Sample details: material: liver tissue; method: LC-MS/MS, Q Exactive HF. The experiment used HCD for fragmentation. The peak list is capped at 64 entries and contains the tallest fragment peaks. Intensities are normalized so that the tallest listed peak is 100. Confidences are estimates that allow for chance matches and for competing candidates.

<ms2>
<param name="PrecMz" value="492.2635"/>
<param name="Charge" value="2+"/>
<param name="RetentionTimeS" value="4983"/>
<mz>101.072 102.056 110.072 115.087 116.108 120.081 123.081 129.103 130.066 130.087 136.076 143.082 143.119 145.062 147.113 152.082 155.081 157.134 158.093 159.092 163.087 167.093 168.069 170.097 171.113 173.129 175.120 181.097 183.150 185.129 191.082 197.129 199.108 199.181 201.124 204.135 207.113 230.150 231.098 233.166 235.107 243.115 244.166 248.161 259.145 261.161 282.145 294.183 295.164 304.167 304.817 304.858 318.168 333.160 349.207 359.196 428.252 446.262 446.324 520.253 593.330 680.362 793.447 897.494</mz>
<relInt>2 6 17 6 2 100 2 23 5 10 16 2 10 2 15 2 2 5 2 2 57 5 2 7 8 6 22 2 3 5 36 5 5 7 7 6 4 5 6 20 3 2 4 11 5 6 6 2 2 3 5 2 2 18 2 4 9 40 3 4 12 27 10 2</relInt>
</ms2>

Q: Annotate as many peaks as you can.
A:
- y1 +K, 147.113
- y2 +T, 248.161
- y3 +T, 349.207
- y4 +P, 446.262
- y5 +F, 593.330
- y6 +S, 680.362
- y7 +L, 793.447
- b1 +[+43.0058]-F, 191.082
- b2 +L, 304.167
- y1-H2O, 129.103
- y1-NH3, 130.087
- y2-H2O, 230.150
- y4-H2O, 428.252
- b4-H2O, 520.253
- a1, 163.087
- PT-CO internal, 171.113
- LS-CO internal, 173.129
- PT-H2O internal, 181.097
- PT internal, 199.108
- LS internal, 201.124
- SF-CO internal, 207.113
- SF internal, 235.107
- immonium F, 120.081

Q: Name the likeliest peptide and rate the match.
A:
1. [+43.0058]-FLSFPTTK (prob. 99%)

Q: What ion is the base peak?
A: The identity of the m/z 120.081 peak is immonium F: the immonium ion of phenylalanine.